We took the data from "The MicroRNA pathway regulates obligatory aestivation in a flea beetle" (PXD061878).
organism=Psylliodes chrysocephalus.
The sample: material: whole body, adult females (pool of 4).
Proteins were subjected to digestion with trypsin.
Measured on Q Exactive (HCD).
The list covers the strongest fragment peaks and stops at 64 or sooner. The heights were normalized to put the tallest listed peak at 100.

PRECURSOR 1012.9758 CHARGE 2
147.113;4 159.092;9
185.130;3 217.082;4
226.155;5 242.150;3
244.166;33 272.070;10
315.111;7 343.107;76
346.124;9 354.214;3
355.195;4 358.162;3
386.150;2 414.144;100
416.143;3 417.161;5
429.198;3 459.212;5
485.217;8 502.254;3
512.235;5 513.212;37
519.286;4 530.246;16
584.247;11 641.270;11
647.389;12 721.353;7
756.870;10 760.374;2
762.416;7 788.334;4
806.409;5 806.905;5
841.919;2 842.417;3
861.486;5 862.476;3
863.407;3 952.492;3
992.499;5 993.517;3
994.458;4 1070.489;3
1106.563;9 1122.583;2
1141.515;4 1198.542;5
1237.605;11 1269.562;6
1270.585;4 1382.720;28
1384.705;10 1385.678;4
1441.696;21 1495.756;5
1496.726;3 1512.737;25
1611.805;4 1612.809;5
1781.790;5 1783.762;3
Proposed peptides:
* C(pyrocam)GAAAVAGFMNMVDKFQPK, probability 0.70
* anything else, probability 0.30
Precursor neutral mass: 2023.937 Da
Fragment assignments:
mz,ion
147.113,y1
226.155,y2-H2O
242.150,int AAV
244.166,y2
272.070,b3
315.111,a4
343.107,b4
354.214,y3-H2O
355.195,y3-NH3
386.150,a5
414.144,b5
485.217,a6
513.212,b6
519.286,y4
584.247,b7
641.270,b8
647.389,y5
721.353,y12++
756.870,y13++
762.416,y6
788.334,b9
806.409,y14++
806.905,y14++ iso1
841.919,y15++
842.417,y15++ iso1
861.486,y7
1106.563,y9
1237.605,y10
1441.696,y12
1512.737,y13
1611.805,y14
1612.809,y14 iso1
1781.790,b17